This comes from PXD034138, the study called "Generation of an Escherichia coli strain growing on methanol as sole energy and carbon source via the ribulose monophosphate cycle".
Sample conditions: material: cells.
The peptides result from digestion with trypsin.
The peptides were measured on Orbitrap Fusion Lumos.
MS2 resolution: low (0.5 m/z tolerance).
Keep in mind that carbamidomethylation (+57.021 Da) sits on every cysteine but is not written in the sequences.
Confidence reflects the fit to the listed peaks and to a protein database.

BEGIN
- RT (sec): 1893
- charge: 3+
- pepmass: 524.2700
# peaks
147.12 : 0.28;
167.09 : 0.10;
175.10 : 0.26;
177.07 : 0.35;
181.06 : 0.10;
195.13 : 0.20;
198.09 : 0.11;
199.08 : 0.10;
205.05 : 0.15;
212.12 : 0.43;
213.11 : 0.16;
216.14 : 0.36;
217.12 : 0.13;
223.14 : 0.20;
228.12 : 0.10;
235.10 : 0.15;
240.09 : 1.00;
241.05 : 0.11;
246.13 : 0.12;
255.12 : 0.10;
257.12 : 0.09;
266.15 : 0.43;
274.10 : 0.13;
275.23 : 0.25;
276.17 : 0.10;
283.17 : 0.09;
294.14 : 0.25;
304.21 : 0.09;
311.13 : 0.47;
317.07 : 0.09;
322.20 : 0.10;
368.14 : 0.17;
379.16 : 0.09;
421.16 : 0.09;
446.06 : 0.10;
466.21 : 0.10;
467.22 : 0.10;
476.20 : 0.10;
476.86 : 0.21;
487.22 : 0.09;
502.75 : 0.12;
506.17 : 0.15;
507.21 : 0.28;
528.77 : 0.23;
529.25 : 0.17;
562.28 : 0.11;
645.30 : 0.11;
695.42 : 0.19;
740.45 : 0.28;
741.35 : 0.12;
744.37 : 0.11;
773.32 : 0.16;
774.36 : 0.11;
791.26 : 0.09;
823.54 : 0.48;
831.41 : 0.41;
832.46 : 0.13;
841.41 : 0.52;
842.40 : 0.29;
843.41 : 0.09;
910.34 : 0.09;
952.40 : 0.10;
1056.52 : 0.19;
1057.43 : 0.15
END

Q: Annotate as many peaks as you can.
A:
240.09,b2
841.41,y7
311.13,b3
212.12,a2
831.41,b8
842.40,y7 13C
740.45,y6
147.12,y1
275.23,y2
294.14,b3-NH3
528.77,y9++
1056.52,y9
368.14,b4
1057.43,y9 13C
832.46,b8 13C
741.35,y6 13C
421.16,y7++ or y11+++
487.22,a5 or y13+++
283.17,a3

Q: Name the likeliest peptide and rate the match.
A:
1. (-17.03)-QQAGFSQTSQIHKK (99%)

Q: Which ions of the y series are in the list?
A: y1, y2, y6, y7 and y9.

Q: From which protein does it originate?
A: Inducible ornithine decarboxylase (speF, P24169), residues 356 to 369; number of other genes with the same peptide: 1.

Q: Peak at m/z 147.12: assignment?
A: What appears at m/z 147.12 is y1, namely the last residue (K), charge 1+.

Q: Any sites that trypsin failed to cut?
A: The sequence shows 1: after K13.